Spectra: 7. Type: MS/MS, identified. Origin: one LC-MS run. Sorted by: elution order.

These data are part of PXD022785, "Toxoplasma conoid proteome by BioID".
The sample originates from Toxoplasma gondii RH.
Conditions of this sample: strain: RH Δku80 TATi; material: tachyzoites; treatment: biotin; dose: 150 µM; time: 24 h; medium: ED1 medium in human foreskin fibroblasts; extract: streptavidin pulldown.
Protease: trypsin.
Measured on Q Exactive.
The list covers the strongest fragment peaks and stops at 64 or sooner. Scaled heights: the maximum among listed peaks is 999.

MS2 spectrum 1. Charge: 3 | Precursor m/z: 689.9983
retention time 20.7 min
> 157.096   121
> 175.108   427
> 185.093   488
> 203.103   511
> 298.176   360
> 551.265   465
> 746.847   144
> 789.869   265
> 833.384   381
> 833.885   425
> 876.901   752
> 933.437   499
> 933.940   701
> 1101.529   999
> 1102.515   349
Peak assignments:
- 175.11: a2
- 185.09: b2-18
- 203.10: b2
- 298.18: b3-18
- 551.27: y10^2
- 789.87: y15^2
- 833.38: y16^2
- 833.89: y16^2 13C
- 876.90: y17^2
- 933.44: y18^2
- 933.94: y18^2 13C
- 1101.53: y10
Possible sequences:
1) TTLSSSSTTTPGGNQDTKRE - 90%

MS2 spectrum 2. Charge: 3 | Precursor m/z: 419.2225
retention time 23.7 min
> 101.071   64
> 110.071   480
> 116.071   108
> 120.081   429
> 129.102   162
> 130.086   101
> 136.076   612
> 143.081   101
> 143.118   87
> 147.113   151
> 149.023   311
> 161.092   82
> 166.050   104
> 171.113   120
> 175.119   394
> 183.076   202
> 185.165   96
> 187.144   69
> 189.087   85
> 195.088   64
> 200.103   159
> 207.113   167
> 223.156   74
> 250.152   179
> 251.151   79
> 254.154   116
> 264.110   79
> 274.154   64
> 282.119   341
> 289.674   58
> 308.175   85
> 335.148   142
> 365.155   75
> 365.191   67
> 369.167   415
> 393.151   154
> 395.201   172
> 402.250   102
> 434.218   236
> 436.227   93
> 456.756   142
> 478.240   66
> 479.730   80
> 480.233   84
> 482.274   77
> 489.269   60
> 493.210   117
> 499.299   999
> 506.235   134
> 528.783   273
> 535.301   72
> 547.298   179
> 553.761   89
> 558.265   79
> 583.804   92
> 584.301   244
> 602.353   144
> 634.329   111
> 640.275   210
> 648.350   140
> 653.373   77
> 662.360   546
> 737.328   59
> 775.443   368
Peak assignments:
- 101.07: Q immonium
- 110.07: H immonium
- 136.08: Y immonium
- 175.12: y1
- 183.08: b2-17
- 195.09: int(GH)
- 200.10: b2
- 223.16: int(HL-28)
- 250.15: y4^2
- 251.15: int(HL)
- 264.11: int(SGH-18)
- 282.12: int(SGH)
- 395.20: int(SGHL)
- 402.25: y3
- 456.76: y7^2
- 482.27: y4-17
- 499.30: y4
- 528.78: y9^2
- 583.80: y10-18^2
- 584.30: y10-17^2
- 662.36: y5
- 775.44: y6
Possible sequences:
1) AQSGHLYPLNR - 99%

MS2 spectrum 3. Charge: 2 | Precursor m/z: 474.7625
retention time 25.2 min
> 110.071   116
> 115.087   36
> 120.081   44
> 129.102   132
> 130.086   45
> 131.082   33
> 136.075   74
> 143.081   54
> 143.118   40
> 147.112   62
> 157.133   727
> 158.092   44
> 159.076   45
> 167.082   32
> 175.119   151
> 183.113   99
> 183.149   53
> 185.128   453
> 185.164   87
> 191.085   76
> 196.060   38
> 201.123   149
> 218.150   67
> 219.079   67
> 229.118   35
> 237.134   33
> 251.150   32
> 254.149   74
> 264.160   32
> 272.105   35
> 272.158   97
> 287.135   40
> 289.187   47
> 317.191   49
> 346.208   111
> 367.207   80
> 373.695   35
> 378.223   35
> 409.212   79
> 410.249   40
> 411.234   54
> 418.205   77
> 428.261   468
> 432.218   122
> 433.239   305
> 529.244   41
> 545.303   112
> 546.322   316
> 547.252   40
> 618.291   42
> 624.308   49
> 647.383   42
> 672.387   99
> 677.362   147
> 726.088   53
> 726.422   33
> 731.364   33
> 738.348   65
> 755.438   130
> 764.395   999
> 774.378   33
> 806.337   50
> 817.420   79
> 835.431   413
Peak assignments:
- 115.09: int(AA-28)
- 129.10: y1-18
- 130.09: y1-17
- 131.08: int(AS-28)
- 143.08: int(AA)
- 147.11: y1
- 157.13: a2
- 159.08: int(AS)
- 185.13: b2
- 191.09: int(SM-28)
- 201.12: y2-17
- 218.15: y2
- 219.08: int(SM)
- 254.15: b3-18
- 272.16: b3
- 287.14: int(SGAA)
- 289.19: y3
- 346.21: y4
- 373.70: y8-18^2
- 409.21: y9-18^2
- 433.24: y5
- 546.32: y6
- 677.36: y7
- 764.40: y8
- 817.42: y9-18
- 835.43: y9
Possible sequences:
1) IASMISGAAK - 99%

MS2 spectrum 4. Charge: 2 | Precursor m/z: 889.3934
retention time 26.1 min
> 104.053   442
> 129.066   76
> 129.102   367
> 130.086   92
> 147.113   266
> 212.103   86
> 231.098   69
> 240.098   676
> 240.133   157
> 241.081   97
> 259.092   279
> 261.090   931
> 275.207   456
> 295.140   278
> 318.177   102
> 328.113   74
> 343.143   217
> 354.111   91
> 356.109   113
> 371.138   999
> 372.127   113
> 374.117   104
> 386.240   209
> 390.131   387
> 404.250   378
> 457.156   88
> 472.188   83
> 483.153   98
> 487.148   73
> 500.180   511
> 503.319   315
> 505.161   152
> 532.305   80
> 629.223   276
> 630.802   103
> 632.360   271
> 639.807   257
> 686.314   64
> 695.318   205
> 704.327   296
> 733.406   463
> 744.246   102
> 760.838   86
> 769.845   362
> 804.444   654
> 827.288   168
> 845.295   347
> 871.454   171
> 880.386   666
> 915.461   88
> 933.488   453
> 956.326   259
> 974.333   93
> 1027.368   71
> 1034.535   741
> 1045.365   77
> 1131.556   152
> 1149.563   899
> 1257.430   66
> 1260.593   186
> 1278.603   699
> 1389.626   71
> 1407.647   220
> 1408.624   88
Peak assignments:
- 104.05: M immonium
- 129.10: y1-18
- 130.09: y1-17
- 147.11: y1
- 212.10: a2
- 231.10: int(TE)
- 240.10: b2
- 241.08: int(EE-18)
- 259.09: int(EE)
- 261.09: int(ME)
- 275.21: y2
- 343.14: a3
- 354.11: b3-17
- 356.11: int(EED-18)
- 371.14: b3
- 374.12: int(EED)
- 386.24: y3-18
- 390.13: int(MEE)
- 404.25: y3
- 472.19: a4
- 483.15: b4-17
- 500.18: b4
- 503.32: y4
- 505.16: int(MEED)
- 629.22: b5
- 630.80: y11-18^2
- 632.36: y5
- 639.81: y11^2
- 695.32: y12-18^2
- 704.33: y12^2
- 733.41: y6
- 744.25: b6
- 760.84: y13-18^2
- 769.85: y13^2
- 804.44: y7
- 827.29: b7-18
- 845.30: b7
- 880.39: parent-18^2
- 933.49: y8
- 956.33: b8-18
- 974.33: b8
- 1027.37: b9-18
- 1034.54: y9
- 1131.56: y10-18
- 1149.56: y10
- 1260.59: y11-18
- 1278.60: y11
- 1389.63: y12-18
- 1407.65: y12
Possible sequences:
1) (-17.03)-QQMEEDTEATEVEKK - 99%

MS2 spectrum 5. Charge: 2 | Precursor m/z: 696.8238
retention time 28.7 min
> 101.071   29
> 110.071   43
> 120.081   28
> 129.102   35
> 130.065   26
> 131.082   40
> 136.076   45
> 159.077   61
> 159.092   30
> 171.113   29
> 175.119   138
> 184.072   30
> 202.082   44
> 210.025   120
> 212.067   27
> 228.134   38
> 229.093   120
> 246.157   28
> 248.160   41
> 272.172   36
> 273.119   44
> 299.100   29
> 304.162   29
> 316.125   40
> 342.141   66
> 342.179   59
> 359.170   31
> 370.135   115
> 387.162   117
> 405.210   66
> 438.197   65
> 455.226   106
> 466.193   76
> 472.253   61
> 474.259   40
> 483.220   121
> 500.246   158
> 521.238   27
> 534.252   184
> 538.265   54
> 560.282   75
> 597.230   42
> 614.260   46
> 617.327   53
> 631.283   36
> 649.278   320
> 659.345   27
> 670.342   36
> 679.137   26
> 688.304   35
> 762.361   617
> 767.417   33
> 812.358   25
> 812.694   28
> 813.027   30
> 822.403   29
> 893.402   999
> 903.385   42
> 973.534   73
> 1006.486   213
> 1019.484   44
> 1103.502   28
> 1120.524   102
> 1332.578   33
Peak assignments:
- 131.08: a2
- 159.08: b2
- 175.12: y1
- 184.07: int(SN-18)
- 202.08: int(SN)
- 228.13: int(NL)
- 229.09: int(NN)
- 273.12: b3
- 304.16: y2
- 316.13: int(SNN)
- 342.18: int(NNL)
- 359.17: a4
- 370.14: b4-17
- 387.16: b4
- 405.21: y3
- 438.20: y7-18^2
- 472.25: a5
- 483.22: b5-17
- 500.25: b5
- 534.25: y4
- 614.26: b6-17
- 631.28: b6
- 649.28: y5
- 688.30: parent-17^2
- 762.36: y6
- 893.40: y7
- 1006.49: y8
- 1103.50: y9-17
- 1120.52: y9
Possible sequences:
1) ASNNLMLDETER - 99%

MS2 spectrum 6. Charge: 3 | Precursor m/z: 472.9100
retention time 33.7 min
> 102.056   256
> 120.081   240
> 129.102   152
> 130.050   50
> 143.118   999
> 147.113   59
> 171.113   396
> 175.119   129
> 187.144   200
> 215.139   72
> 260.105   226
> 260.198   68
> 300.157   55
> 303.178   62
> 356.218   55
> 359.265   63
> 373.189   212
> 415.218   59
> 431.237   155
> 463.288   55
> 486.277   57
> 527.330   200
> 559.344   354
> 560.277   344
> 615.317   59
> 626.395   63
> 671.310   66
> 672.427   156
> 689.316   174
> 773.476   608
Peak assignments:
- 102.06: E immonium
- 175.12: y1
- 260.11: b2
- 303.18: y2
- 356.22: int(LLE)
- 373.19: b3
- 431.24: y3
- 486.28: b4
- 560.28: y4
- 615.32: b5
- 671.31: y5-18
- 689.32: y5
Possible sequences:
1) MQLLELEEQQR - 99%

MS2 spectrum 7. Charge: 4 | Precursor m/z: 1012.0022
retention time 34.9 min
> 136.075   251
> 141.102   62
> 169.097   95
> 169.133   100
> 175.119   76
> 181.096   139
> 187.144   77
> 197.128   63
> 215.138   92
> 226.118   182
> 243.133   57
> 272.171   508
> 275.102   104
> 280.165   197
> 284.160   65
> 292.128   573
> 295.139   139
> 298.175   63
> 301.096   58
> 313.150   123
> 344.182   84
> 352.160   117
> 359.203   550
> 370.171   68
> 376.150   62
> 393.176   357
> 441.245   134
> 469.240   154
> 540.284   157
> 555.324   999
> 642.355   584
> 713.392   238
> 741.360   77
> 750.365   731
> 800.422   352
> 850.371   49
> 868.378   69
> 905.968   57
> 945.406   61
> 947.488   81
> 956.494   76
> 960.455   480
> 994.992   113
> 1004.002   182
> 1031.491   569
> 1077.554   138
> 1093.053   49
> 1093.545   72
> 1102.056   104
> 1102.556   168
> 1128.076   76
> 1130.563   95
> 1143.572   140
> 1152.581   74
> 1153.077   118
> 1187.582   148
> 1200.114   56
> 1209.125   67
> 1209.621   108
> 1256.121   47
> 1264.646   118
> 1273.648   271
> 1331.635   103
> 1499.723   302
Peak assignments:
- 136.08: Y immonium
- 141.10: int(PA-28)
- 169.10: int(PA)
- 169.13: int(PV-28)
- 175.12: y1
- 187.14: int(TL-28)
- 197.13: int(PV)
- 215.14: int(TL)
- 226.12: int(PAG)
- 243.13: int(LE)
- 272.17: y2
- 275.10: b2-17
- 280.17: int(PLS-18)
- 284.16: int(SPV)
- 292.13: b2
- 298.18: int(PLS)
- 313.15: int(PAGS)
- 344.18: int(TLE)
- 359.20: y3
- 370.17: int(PAGSG)
- 376.15: b3-17
- 393.18: b3
- 441.25: y4-17
- 469.24: int(PAGSGV)
- 555.32: y5
- 642.36: y6
- 713.39: y7
- 741.36: y16-18^2
- 750.37: y16^2
- 800.42: y8
- 850.37: b8-18
- 868.38: b8
- 960.46: y9
- 994.99: b19-18^2
- 1031.49: y10
- 1093.05: b21-18^2
- 1093.55: b21-17^2
- 1102.06: b21^2
- 1102.56: b21^2 13C
- 1130.56: y11
- 1143.57: b22-18^2
- 1152.58: b22^2
- 1153.08: b22^2 13C
- 1187.58: y12
- 1200.11: b23-18^2
- 1209.13: b23^2
- 1209.62: b23^2 13C
- 1273.65: b24^2
- 1331.64: y14
- 1499.72: y16
Possible sequences:
1) YQTPGSSFPLSATRPVETSPVTLEPAGSGVAC(+57.02)SASPVSPR - 99%